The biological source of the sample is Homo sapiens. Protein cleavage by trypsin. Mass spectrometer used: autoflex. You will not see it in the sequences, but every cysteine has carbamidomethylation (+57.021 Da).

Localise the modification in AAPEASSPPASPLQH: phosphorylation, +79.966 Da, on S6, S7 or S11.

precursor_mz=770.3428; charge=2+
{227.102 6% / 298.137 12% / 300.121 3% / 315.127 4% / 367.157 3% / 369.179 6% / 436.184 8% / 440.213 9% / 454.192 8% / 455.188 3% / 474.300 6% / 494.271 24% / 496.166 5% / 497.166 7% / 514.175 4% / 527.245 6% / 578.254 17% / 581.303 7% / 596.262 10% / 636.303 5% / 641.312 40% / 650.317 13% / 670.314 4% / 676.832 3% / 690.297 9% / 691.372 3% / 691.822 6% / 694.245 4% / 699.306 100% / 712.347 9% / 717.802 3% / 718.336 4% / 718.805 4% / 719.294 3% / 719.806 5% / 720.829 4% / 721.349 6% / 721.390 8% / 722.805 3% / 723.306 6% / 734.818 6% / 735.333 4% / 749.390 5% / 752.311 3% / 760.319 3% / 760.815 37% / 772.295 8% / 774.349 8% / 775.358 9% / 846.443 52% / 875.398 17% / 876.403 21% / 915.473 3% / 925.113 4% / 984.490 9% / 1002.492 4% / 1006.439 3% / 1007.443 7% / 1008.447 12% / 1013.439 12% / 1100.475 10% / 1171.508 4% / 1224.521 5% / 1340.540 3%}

S7 bears the modification, and the peptide is AAPEASS(+79.97)PPASPLQH. The ions b(6) at 527.245 and y(9) at 1013.439 fit S7 and not S6. Ion(s) y(5) at 581.303, y(7) at 749.390 and y(8) at 846.443: match for S7, no match for S11.

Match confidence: high
Peak annotations:
m/z 494.271: y(4)
m/z 581.303: y(5)
m/z 749.390: y(7)
m/z 846.443: y(8)
m/z 1013.439: y(9)
m/z 1100.475: y(10)
m/z 1171.508: y(11)
m/z 699.306: y(13)(2+)
m/z 734.818: y(14)(2+)
m/z 369.179: b(4)
m/z 440.213: b(5)
m/z 527.245: b(6)
m/z 694.245: b(7)
m/z 915.473: y(9)-H3PO4
m/z 1002.492: y(10)-H3PO4
m/z 650.317: y(13)-H3PO4(2+)
m/z 690.297: y(13)-H2O(2+)
m/z 596.262: b(7)-H3PO4
m/z 721.349: parent-H3PO4(2+)
m/z 227.102: int(PE)
m/z 298.137: int(APE)